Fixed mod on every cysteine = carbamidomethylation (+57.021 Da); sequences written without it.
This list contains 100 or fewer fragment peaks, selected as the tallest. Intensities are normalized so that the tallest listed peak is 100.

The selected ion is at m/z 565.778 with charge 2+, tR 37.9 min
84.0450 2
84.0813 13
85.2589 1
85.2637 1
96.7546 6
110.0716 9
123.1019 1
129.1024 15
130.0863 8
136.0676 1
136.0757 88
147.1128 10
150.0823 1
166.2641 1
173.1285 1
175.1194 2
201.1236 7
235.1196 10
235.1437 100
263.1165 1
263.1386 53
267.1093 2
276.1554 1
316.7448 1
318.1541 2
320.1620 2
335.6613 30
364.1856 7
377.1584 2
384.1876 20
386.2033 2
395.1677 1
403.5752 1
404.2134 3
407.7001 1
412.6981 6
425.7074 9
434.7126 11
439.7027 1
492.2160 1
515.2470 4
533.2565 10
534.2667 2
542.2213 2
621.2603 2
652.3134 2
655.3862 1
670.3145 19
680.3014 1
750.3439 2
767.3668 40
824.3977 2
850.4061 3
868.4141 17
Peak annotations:
y(1)	147.1128
y(2)	276.1554
y(3)	404.2134
y(4)	533.2565
y(5)	670.3145
y(5)^2	335.6613
y(6)	767.3668
y(6)^2	384.1876
y(7)	868.4141
y(7)^2	434.7126
b(2)	263.1386
b(3)	364.1856
y(1)-18	129.1024
y(1)-17	130.0863
y(3)-18	386.2033
y(4)-18	515.2470
y(6)-17	750.3439
y(7)-18	850.4061
y(7)-18^2	425.7074
a(2)	235.1437
VT-28 internal	173.1285
VT internal	201.1236
PH internal	235.1196
HE internal	267.1093
HEQ-18 internal	377.1584
HEQ internal	395.1677
PHEQ internal	492.2160
PHEQE internal	621.2603
Imm-E-18	84.0450
Imm-K-17	84.0813
Imm-H	110.0716
Imm-Y	136.0757
Likeliest peptide: YVTPHEQEK
Confidence: 99%
Not ruled out: none
Formula: C50H75N13O17
Bonds covered: 7 of 8
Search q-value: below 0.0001
Residues the ladder does not order: Y1-V2

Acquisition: The sample material stems from Trichoplax sp. H2. Sample details: material: whole animals. The enzyme used for digestion was trypsin. The fragmentation method was HCD, and the measurements were made on Q Exactive.